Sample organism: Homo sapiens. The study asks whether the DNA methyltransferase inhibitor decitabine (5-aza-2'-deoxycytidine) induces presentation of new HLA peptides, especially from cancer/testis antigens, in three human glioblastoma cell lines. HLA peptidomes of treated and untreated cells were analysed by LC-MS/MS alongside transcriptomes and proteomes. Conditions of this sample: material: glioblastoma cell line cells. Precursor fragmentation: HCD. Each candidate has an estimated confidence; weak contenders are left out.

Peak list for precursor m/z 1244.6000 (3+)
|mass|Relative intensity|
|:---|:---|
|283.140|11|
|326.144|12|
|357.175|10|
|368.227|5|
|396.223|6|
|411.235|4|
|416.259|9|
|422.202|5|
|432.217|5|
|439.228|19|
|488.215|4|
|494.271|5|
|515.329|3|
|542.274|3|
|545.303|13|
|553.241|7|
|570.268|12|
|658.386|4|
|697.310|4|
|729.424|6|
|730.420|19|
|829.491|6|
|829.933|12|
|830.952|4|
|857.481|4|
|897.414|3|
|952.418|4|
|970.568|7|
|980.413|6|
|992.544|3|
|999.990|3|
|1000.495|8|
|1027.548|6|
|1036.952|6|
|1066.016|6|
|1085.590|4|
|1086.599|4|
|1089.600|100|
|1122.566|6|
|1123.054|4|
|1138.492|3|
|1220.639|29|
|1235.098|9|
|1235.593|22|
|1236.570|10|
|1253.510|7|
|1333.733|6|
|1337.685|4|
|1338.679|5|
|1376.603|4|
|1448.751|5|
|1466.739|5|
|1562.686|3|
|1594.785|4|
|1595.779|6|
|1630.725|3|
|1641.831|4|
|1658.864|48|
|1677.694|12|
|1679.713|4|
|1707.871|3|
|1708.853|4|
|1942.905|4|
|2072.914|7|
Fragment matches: 416.259 y4; 515.329 y5 +V; 730.420 y7 +SQ; 829.491 y8 +V; 992.544 y9 +Y; 1089.600 y10 +P; 545.303 y10²⁺; 1220.639 y11 +M; 1333.733 y12 +L; 1658.864 y15 +PNN; 829.933 y15²⁺; 1027.548 y19²⁺; 1376.603 b13; 1562.686 b15 +GE; 1677.694 b16 +D; 980.413 b19²⁺ +PQG; 2072.914 b20 +I; 1036.952 b20²⁺; 1641.831 y15-NH3; 283.140 a2; 326.144 internal PNN; 396.223 internal PQGI; 439.228 internal IPNN; 570.268 internal PNNLM
Putative peptide: YFNPTGAHASGC(+57.02)IGEDPQGIPNNLMPYVSQVAIGR picked at isotope +1 (confidence 90%)
Elemental formula: C163H248N46O51S2
Calculated mass: 3729.7668 Da
Explained intensity: 62%
Observed mass: 3730.778 Da (M+1 peak)
Order taken from the database: Y1-I13, G14-E15, P17-G19, P21-N23, S29-Q30, A32-R35